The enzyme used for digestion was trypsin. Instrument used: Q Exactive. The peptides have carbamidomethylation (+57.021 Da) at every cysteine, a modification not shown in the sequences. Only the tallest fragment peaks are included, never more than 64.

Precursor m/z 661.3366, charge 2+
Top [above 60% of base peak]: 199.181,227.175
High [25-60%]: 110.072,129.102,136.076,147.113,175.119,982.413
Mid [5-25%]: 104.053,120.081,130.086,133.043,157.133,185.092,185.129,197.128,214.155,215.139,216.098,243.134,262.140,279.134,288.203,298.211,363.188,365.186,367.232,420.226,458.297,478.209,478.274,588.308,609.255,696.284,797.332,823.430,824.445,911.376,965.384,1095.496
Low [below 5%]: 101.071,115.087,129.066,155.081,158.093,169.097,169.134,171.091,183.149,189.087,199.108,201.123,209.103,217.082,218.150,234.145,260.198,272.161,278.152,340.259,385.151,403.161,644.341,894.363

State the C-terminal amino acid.
That is lysine (K).

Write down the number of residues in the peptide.
Its length is 12 residues.

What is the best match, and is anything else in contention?
- ILIANTSMDTDK [very high]

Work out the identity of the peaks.
147.113 y(1), 262.140 y(2), 363.188 y(3), 478.209 y(4), 609.255 y(5), 696.284 y(6), 797.332 y(7), 911.376 y(8), 982.413 y(9), 1095.496 y(10), 227.175 b(2), 340.259 b(3), 129.102 y(1)-H2O, 130.086 y(1)-NH3, 965.384 y(9)-NH3, 199.181 a(2), 157.133 int. IA-CO, 185.129 int. IA, 189.087 int. TS, 216.098 int. NT, 217.082 int. DT, 298.211 int. LIA, 104.053 imm M

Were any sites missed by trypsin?
Zero.